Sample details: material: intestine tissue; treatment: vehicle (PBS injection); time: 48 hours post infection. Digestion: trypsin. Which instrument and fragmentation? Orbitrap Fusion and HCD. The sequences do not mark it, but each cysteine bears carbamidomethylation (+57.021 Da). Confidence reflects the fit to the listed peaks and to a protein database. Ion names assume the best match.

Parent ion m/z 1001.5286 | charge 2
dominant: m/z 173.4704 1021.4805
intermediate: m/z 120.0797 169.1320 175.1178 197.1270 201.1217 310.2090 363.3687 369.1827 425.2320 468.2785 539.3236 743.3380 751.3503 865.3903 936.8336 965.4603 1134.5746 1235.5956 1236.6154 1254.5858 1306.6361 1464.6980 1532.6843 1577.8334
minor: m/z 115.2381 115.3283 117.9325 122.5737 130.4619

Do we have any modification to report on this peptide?
No.

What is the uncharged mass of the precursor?
M = (m/z − 1.00728) × 2 = 2001.043 Da.

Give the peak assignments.
mz,ion
1021.4805,y9+
865.3903,y7+
1306.6361,y12+
1464.6980,y14+
197.1270,internal PV
1235.5956,y11+
751.3503,y6+
310.2090,internal IPV
1134.5746,y10+
425.2320,b4+
169.1320,internal PV-CO
201.1217,a2+
468.2785,internal PVLSA
1577.8334,y15+
175.1178,y1+
120.0797,Imm-F

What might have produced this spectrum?
DIPVLSAATLGVNPCTAFR - 99%

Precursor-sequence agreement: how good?
+3.6 ppm, based on a calculated m/z of 1001.5249.

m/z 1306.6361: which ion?
m/z 1306.6361: y12+, the last 12 residues (ATLGVNPCTAFR), charge 1+.

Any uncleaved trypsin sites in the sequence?
No.